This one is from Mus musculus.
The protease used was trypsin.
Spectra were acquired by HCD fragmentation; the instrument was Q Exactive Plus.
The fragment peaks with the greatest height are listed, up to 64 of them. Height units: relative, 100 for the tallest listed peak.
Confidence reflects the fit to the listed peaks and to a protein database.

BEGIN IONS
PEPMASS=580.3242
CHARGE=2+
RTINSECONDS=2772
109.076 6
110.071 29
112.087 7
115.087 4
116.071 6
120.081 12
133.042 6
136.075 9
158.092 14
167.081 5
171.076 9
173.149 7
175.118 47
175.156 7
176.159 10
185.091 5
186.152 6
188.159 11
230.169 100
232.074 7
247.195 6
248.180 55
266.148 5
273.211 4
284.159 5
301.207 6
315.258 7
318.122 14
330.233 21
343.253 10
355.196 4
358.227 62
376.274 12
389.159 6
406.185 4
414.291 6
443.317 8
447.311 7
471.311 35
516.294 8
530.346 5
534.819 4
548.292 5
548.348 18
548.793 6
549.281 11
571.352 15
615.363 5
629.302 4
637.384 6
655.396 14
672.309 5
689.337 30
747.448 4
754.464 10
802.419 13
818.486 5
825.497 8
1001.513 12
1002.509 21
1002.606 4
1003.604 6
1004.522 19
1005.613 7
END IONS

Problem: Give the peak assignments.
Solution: 112.087 -> immonium R-NH3, 133.042 -> immonium C(cam), 158.092 -> y1-NH3, 175.118 -> y1, 230.169 -> tag ion, 266.148 -> internal-PSV-H2O, 284.159 -> internal-PSV, 318.122 -> y2-NH3, 330.233 -> a1, 355.196 -> internal-PSVA, 358.227 -> b1, 389.159 -> y3-NH3, 406.185 -> y3, 443.317 -> a2, 471.311 -> b2, 637.384 -> b4-H2O, 655.396 -> b4, 672.309 -> y6-NH3, 689.337 -> y6, 754.464 -> b5, 802.419 -> y7, 825.497 -> b6

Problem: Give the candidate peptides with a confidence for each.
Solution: (tmt)-QLPSVAC(cam)R (99%)

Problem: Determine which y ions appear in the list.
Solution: y1, y3, y6 and y7.